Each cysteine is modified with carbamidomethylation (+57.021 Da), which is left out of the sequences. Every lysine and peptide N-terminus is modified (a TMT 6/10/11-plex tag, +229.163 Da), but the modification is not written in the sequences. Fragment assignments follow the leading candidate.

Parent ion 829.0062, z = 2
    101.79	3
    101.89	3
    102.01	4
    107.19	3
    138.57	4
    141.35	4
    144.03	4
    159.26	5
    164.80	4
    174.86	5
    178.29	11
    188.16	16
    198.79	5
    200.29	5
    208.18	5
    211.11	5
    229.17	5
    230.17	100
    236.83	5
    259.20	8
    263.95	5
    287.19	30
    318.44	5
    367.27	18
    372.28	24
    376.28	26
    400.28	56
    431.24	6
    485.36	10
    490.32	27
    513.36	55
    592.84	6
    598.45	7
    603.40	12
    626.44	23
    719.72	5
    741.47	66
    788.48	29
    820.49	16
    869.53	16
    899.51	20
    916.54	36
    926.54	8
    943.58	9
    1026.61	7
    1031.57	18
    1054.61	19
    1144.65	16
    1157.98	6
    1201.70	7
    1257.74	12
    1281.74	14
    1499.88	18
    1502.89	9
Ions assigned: y1 = 376.28 | y2 = 490.32 | y3 = 603.40 | y5 = 788.48 | y6 = 916.54 | y7 = 1031.57 | y8 = 1144.65 | y9 = 1257.74 | b1 = 287.19 | b2 = 400.28 | b3 = 513.36 | b4 = 626.44 | b5 = 741.47 | b6 = 869.53 | b8 = 1054.61 | b10 = 1281.74 | y6-NH3 = 899.51 | a1 = 259.20 | a2 = 372.28 | a3 = 485.36 | a4 = 598.45 | a8 = 1026.61 | precursor-NH3++ = 820.49 | intact tag = 230.17
Best match: GILLDQGQLNK
Estimated probability: 0.99
Elemental formula: C68[13C]8H131N17[15N]2O21
Matched intensity: 76%

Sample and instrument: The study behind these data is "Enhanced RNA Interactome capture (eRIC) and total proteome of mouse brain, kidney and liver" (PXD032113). The sample originates from Mus musculus. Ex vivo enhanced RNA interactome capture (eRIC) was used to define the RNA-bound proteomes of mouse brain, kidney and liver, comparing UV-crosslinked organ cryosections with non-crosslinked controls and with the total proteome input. Experimental condition: strain: C57BL/6J; genotype: wild type. Cleavage enzyme: trypsin. MS instrument: Orbitrap Fusion Lumos.